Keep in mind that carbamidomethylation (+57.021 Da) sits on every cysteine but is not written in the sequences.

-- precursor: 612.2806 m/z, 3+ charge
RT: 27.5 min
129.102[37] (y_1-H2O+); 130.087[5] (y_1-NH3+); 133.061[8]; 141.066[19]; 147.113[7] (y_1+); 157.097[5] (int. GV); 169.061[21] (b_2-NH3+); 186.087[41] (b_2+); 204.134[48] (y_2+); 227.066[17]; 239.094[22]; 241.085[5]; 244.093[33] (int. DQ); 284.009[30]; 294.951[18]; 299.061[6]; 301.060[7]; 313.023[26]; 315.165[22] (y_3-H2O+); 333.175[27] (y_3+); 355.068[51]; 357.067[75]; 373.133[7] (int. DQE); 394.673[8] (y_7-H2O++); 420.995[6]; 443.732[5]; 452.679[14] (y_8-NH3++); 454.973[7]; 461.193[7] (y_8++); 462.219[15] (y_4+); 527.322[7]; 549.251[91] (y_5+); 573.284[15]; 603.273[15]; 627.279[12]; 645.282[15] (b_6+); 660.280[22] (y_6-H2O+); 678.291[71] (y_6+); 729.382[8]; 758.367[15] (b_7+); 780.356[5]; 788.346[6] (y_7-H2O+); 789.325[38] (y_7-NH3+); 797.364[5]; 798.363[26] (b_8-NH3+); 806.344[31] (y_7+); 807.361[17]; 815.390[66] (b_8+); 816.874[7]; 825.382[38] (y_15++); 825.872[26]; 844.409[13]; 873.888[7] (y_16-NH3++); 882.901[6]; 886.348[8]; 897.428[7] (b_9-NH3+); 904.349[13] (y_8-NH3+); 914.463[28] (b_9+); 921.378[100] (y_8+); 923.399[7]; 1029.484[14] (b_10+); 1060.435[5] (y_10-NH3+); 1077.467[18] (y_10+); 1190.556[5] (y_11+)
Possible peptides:
* ANSN[+0.9840]KELGVDQESEEGK, 99%
Mods: deamidation on N4; Molecular formula: C73H119N21O34; Intensity explained: 67%; Bond coverage: 12 of 16; Organism: Homo sapiens; Neutral mass: 1833.820 Da; Order not shown by the fragments: A1-N2, S3-E6

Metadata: The sample was prepared from Homo sapiens. The enzyme used for digestion was trypsin. Note that fragmentation was by HCD.